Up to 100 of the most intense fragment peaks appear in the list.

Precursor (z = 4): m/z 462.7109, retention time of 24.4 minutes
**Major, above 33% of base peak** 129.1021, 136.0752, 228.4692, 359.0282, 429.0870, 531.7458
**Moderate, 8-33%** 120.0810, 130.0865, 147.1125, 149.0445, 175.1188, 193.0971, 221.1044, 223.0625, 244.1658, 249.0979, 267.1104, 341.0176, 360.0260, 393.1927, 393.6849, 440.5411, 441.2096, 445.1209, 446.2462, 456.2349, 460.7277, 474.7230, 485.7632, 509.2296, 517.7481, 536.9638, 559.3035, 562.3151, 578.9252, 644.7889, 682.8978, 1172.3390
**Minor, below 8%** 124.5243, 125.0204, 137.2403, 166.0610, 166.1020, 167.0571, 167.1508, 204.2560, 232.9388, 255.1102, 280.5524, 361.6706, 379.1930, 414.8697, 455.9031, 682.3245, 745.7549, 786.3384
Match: RDRWNGYNPEEHM[+15.9949]K (confidence 0.90)
Mods: oxidation on M13; Mass error: -1.3 ppm; Cleavages seen: 5 of 13; Protein: Pre-mRNA-splicing factor SLU7 (SLU7, O95391); Residues: 167-180; Taxon: Homo sapiens; Measured neutral mass: 1846.814 Da; Stretches of unproven order: R1-G6, P9-E10, E11-M13
Peaks accounted for:
ion	m/z
y1-H2O	129.1021
y1-NH3	130.0865
Imm-Y	136.0752
y1	147.1125
b2-NH3	255.1102
b6++	393.1927
b7++	474.7230
b8++	531.7458
b10++	644.7889
y6	786.3384

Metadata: The biological material was derived from Homo sapiens. Recorded for this sample: strain: HEK-293T; material: nuclear extract; extract: mNeonGreen-Trap immunoprecipitation. The peptides result from digestion with trypsin. Mass spectrometer: Orbitrap Exploris 480. Fragmentation method: HCD.